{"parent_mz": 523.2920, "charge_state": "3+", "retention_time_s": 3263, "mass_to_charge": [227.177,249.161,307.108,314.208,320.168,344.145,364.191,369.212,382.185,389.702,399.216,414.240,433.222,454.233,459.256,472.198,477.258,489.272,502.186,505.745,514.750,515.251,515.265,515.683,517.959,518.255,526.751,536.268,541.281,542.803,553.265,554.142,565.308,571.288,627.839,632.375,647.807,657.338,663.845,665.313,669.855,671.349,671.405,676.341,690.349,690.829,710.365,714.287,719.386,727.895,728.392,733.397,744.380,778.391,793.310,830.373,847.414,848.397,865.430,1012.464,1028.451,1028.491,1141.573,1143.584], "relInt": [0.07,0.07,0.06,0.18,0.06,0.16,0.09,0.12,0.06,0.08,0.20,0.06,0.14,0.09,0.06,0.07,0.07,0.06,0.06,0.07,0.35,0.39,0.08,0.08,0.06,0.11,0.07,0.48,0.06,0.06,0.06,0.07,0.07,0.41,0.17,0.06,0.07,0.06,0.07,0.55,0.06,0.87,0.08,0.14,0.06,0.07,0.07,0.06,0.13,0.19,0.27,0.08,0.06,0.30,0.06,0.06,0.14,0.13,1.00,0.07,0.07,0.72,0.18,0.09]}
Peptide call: LLSLLYSVE[Methyl]HSHR
Match confidence: very low
Peak assignments: {"399.22": "y3", "536.27": "y4", "778.39": "y6", "389.70": "y6^2+", "865.43": "y7", "433.22": "y7^2+", "1028.49": "y8", "514.75": "y8^2+", "1141.57": "y9", "571.29": "y9^2+", "627.84": "y10^2+", "671.35": "y11^2+", "727.90": "y12^2+", "227.18": "b2", "314.21": "b3", "382.19": "y3-17", "518.26": "y4-18", "847.41": "y7-18", "848.40": "y7-17", "505.75": "y8-18^2+", "719.39": "y12-17^2+", "364.19": "int LYS", "515.25": "y8^2+ isotope", "728.39": "y12^2+ isotope"}

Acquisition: Origin (species): Adineta vaga. The digesting enzyme was trypsin. The instrument in this experiment was timsTOF Pro.